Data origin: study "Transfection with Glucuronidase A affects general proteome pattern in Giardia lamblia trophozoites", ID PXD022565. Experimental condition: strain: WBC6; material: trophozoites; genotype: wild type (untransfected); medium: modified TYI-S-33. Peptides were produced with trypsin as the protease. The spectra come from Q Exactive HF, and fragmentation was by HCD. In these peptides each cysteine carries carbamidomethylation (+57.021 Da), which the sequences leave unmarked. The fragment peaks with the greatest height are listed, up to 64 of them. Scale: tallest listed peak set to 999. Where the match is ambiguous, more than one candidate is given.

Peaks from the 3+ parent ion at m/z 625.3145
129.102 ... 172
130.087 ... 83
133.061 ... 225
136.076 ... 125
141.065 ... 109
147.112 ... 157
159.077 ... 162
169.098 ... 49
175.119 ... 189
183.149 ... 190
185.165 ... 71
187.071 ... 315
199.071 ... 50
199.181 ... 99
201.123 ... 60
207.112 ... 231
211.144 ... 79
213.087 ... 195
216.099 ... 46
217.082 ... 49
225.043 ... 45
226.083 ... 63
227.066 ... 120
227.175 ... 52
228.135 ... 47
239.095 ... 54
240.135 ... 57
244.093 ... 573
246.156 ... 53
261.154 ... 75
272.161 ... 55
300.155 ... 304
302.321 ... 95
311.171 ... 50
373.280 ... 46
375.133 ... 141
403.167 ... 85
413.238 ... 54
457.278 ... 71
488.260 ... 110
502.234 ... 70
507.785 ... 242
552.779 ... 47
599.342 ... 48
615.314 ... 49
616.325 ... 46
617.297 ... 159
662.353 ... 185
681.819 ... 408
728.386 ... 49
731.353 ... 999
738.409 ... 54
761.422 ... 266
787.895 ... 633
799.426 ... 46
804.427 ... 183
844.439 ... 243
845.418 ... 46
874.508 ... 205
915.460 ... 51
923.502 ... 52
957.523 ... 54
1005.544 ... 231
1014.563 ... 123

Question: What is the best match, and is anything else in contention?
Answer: GELLVEEEIREICER, 0.99

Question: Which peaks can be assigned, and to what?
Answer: 159.08 a_2; 175.12 y_1; 187.07 b_2; 272.16 a_3; 300.16 b_3; 403.17 int(EIC); 413.24 b_4; 488.26 y_7^2+; 552.78 y_8^2+; 617.30 y_9^2+; 681.82 y_10^2+; 731.35 y_11^2+; 787.90 y_12^2+; 844.44 y_13^2+

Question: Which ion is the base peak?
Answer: m/z 731.353 = y_11^2+; the last 11 residues (VEEEIREICER), charge 2+.